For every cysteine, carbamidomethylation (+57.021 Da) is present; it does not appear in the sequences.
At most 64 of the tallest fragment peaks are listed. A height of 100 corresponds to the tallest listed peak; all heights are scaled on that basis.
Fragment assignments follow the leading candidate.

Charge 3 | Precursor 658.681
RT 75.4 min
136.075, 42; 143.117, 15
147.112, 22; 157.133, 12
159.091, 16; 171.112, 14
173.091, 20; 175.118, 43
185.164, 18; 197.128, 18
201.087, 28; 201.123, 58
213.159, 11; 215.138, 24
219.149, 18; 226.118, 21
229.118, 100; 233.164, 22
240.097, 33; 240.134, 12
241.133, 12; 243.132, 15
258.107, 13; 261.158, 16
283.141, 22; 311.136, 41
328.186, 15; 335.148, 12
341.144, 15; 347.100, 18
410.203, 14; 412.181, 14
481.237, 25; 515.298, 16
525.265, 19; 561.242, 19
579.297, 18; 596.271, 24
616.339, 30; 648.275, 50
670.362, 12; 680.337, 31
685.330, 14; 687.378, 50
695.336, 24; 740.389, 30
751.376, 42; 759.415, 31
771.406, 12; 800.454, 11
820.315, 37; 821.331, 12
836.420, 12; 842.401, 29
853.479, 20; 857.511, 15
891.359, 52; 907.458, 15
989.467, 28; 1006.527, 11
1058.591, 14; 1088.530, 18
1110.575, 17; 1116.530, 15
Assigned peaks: 175.12 [y1+], 579.30 [y5+], 616.34 [y6-CH4SO+], 680.34 [y6+], 687.38 [y7-CH4SO+], 740.39 [b7+], 751.38 [y7+], 853.48 [b8+], 1110.58 [b10+]
Matches: {"SKPQDAIIEQIATGSM[+15.9949]LR": "high"}
Mods: oxidation on M16
Elemental formula: C83H144N24O29S
Theoretical neutral mass: 1973.0252 Da
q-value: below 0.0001
Residues the ladder does not order: S1-I7, E9-Q10, G14-L17

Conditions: organism=Phaeocystis antarctica. The proteins underwent trypsin digestion. What were the spectra measured on? Q Exactive.